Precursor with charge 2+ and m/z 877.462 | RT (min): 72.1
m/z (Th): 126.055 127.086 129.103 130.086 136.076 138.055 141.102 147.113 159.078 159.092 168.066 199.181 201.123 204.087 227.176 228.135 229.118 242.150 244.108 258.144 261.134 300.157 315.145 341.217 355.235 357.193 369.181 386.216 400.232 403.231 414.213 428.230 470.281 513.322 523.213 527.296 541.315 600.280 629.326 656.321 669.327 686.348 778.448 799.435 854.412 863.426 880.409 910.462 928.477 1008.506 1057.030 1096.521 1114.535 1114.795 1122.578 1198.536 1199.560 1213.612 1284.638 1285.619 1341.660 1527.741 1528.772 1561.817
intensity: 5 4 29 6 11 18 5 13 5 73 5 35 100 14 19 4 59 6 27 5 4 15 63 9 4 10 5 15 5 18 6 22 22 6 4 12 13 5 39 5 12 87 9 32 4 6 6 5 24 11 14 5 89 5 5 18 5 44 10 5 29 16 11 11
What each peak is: 147.11: y1 +K | 403.23: y4 +NAA | 629.33: y6 +PE | 686.35: y7 +G | 799.44: y8 +I | 928.48: y9 +E | 1114.54: y11 +GE | 1213.61: y12 +V | 1284.64: y13 +A | 1341.66: y14 +G | 1527.74: y15 +W | 227.18: b2 +II | 470.28: b4 +WG | 541.32: b5 +A | 129.10: y1-H2O | 130.09: y1-NH3 | 201.12: y2-NH3 | 669.33: y7-NH3 | 910.46: y9-H2O | 1096.52: y11-H2O | 199.18: a2 | 513.32: a5 | 228.14: internal GAV | 244.11: internal WG | 300.16: internal EIG | 315.15: internal WGA | 357.19: internal IWG | 414.21: internal WGAV | 428.23: internal IWGA | 159.09: W immonium
Matches:
#1 IIWGAVGEEIGPENAAK - 0.99
Formula: C79H124N20O25 | Monoisotopic mass: 1752.9046 Da | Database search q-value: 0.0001 | Protein match: VWFD domain-containing protein (DPMN_057009, A0A9D4HU52) | Protein positions: 2753-2769 | Protein's organism: Dreissena polymorpha | Observed mass: 1752.909 Da

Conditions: Material from Dreissena polymorpha was analysed. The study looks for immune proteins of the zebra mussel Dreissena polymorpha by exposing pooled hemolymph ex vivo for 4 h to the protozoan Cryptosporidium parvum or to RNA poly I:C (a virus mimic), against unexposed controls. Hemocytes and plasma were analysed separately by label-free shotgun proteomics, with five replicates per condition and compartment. The digesting enzyme was trypsin. The measurements were made on Q Exactive HF.